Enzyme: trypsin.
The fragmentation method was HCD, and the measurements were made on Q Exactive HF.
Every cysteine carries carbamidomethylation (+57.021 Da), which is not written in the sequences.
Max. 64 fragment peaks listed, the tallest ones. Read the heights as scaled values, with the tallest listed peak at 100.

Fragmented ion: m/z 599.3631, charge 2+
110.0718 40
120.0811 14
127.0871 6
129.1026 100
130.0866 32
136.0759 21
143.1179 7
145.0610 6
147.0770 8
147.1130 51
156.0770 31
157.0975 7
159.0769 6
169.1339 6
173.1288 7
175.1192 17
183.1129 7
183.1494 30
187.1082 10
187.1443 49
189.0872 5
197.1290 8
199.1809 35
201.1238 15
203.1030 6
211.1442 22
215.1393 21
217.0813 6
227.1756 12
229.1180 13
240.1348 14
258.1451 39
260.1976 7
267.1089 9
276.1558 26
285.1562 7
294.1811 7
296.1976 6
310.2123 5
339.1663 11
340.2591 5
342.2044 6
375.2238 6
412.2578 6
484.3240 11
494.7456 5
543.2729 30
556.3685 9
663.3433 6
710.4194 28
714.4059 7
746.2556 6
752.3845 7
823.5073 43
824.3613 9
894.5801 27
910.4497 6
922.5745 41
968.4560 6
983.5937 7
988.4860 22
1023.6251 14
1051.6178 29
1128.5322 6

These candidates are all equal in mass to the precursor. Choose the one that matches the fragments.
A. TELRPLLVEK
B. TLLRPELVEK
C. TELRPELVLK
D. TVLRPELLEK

Select B (TLLRPELVEK).

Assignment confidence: near certain
Peaks accounted for: 129.10 y1-H2O, 130.09 y1-NH3, 147.11 y1, 187.14 a2, 197.13 b2-H2O, 215.14 b2, 258.15 y2-H2O, 276.16 y2, 310.21 b3-H2O, 342.20 ELV internal, 375.22 y3, 412.26 b7^2+, 484.32 b4, 710.42 b6, 714.41 y6, 823.51 b7, 894.58 a8, 922.57 b8, 983.59 y8, 1023.63 a9, 1051.62 b9